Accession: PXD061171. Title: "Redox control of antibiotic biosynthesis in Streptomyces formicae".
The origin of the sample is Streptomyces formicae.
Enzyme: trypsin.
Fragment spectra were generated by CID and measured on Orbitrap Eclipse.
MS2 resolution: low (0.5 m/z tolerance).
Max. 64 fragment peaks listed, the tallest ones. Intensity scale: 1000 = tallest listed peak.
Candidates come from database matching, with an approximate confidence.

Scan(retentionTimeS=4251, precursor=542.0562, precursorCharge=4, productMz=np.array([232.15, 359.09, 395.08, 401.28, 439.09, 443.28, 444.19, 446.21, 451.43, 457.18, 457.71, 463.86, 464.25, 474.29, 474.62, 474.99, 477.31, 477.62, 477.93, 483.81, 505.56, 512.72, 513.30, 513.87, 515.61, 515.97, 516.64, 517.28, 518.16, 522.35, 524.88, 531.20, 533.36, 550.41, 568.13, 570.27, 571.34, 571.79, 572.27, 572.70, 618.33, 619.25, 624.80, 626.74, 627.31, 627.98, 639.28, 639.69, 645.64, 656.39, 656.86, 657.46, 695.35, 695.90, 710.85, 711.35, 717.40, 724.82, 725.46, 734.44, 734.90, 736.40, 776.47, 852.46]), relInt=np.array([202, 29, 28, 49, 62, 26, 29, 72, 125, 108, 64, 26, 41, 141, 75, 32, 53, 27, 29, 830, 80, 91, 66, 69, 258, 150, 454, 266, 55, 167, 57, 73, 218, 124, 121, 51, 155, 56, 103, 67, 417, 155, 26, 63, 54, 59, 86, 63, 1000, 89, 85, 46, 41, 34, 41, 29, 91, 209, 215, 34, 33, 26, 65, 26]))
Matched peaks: 232.15 = y_2, 446.21 = y_4, 457.18 = b_6++, 483.81 = b_11+++, 512.72 = y_10++, 516.64 = y_15+++ or b_12+++, 517.28 = y_5, 518.16 = y_5 M+1, 550.41 = y_16+++ or b_13+++, 570.27 = y_11++, 571.34 = b_8++, 618.33 = y_6, 619.25 = y_6 M+1, 645.64 = b_16+++, 656.39 = b_10++, 695.35 = y_13++, 717.40 = y_7, 724.82 = b_11++, 776.47 = b_5
Match: [TMTpro]-VLTSAHIDLGHVTAVDGR - 99%
PTMs: a TMTpro tag on the N-terminus; Elemental formula: C88[13C]7H158N26[15N]2O29; Calculated mass: 2164.1925 Da; Matched intensity: 58%; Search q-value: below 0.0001; From protein: Long-chain-fatty-acid--CoA ligase (KY5_2677c, A0A291Q882); Taxon: Streptomyces formicae; Measured neutral mass: 2164.196 Da